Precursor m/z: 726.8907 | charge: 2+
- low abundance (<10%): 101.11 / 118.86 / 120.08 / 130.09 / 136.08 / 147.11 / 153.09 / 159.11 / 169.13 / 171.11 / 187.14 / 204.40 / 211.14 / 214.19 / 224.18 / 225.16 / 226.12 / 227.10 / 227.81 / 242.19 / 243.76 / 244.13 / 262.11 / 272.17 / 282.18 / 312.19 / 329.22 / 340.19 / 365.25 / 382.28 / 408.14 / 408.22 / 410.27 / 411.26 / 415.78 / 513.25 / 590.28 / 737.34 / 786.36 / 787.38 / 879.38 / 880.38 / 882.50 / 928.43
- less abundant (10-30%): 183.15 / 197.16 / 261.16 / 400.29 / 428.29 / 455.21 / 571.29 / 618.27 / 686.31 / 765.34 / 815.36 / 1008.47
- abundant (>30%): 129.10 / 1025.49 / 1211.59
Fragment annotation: 147.11 -> y1; 261.16 -> y2; 408.22 -> y3; 571.29 -> y4; 686.31 -> y5; 815.36 -> y6; 928.43 -> y7; 1025.49 -> y8; 513.25 -> y8^2; 1211.59 -> y10; 242.19 -> b2; 329.22 -> b3; 428.29 -> b4; 882.50 -> b8; 129.10 -> y1-H2O; 130.09 -> y1-NH3; 244.13 -> y2-NH3; 1008.47 -> y8-NH3; 224.18 -> b2-H2O; 225.16 -> b2-NH3; 312.19 -> b3-NH3; 410.27 -> b4-H2O; 411.26 -> b4-NH3; 101.11 -> a1; 214.19 -> a2; 400.29 -> a4; 183.15 -> internal PI-CO; 211.14 -> internal PI; 340.19 -> internal PIE; 408.14 -> internal EDY; 455.21 -> internal PIED; 618.27 -> internal PIEDY; 765.34 -> internal PIEDYF; 120.08 -> imm F; 136.08 -> imm Y
Best match: KISVPIEDYFNK (prob. 99%)
Mods: none
Formula: C68H105N15O20
Error: +0.6 ppm
Share of listed intensity explained: 86%
Bonds covered: 10 of 11

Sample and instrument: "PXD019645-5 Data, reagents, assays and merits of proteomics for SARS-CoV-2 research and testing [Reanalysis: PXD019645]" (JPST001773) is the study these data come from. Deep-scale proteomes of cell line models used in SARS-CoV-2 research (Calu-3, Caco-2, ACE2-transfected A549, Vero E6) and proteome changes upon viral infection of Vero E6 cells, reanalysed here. The enzyme used for digestion was trypsin. Instrument for these spectra: Orbitrap Fusion Lumos.